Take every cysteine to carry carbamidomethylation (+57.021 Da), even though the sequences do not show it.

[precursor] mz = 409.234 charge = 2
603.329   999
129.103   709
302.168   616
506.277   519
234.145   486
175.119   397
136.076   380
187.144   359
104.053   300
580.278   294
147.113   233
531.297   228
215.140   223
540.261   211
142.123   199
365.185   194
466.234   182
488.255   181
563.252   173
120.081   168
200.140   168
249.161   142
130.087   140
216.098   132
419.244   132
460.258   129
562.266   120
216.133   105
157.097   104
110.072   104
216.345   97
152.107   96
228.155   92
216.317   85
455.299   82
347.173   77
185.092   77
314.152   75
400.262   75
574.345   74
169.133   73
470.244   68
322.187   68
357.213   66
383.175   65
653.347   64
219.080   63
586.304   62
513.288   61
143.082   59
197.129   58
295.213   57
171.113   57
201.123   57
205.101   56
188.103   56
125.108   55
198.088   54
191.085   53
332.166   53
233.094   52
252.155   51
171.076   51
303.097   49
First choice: LTPSMLR (prob. 0.95)
Modified residues: none | Elemental formula: C35H64N10O10S | Theoretical neutral mass: 816.4528 Da | Cleavages seen: 4 of 6 | From protein: Clavesin-2 (CLVS2, Q5SYC1) | Location: 175-181 | Taxon: Homo sapiens | Measured neutral mass: 816.453 Da
Identified fragments: y5 at 603.33 | y5^2 at 302.17 | y4 at 506.28 | y1 at 175.12 | a2 at 187.14 | M immonium at 104.05 | b2 at 215.14 | y3 at 419.24 | int. SML-H2O at 314.15 | y5-NH3 at 586.30 | b2-H2O at 197.13 | int. SML at 332.17

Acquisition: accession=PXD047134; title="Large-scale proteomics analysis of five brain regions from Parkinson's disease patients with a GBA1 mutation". Sample source (organism): Homo sapiens. Digestion enzyme: trypsin. How were the spectra acquired? On Q Exactive HF, using HCD.